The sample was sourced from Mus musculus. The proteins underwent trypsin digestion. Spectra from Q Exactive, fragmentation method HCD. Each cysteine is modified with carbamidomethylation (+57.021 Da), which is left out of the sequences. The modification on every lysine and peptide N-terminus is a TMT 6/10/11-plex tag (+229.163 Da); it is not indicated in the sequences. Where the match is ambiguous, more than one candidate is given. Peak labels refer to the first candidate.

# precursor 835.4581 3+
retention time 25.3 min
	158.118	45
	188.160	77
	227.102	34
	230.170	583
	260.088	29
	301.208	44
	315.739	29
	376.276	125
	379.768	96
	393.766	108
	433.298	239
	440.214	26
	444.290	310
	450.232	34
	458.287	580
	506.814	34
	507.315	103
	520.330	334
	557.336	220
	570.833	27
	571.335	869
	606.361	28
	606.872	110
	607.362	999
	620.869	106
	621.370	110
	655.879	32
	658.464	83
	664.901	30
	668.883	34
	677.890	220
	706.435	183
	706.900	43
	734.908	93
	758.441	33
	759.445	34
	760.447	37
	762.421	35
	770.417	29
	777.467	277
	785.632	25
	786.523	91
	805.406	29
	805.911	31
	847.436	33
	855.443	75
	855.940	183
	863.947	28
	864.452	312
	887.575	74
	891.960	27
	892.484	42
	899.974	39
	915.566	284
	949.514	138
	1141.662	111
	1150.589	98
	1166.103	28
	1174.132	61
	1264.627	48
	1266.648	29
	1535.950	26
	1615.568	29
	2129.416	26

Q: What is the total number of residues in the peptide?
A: The peptide is 19 residues long.

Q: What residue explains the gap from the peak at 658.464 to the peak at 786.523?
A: Difference 128.059, in line with glutamine (Q) (residue mass 128.059).

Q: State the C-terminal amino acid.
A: Lysine, i.e. K.

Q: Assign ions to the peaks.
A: 227.10 = internal EP; 230.17 = tag ion; 260.09 = internal SGD; 301.21 = b(1); 376.28 = y(1); 393.77 = b(3)(2+); 433.30 = y(2); 440.21 = internal PEVN; 458.29 = b(4)(2+); 506.81 = b(5)(2+); 520.33 = y(3); 571.34 = b(6)(2+); 607.36 = y(4); 620.87 = b(7)(2+); 621.37 = b(7)(2+) iso1; 658.46 = b(2); 668.88 = b(8)-H2O(2+); 677.89 = b(8)(2+); 706.44 = y(5); 734.91 = b(10)(2+); 760.45 = y(6)-NH3; 777.47 = y(6); 786.52 = b(3); 855.44 = b(13)-H2O(2+); 855.94 = b(13)-NH3(2+); 864.45 = b(13)(2+); 887.58 = a(4); 899.97 = b(14)(2+); 915.57 = b(4); 949.51 = y(8); 1141.66 = b(6); 1150.59 = y(11); 1264.63 = y(12)

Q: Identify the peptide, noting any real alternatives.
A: AKQEPEVNGGSGDAVSSGK (high, 99%)

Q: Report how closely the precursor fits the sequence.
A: Referenced to the computed m/z of 835.4568, the error is +1.5 ppm.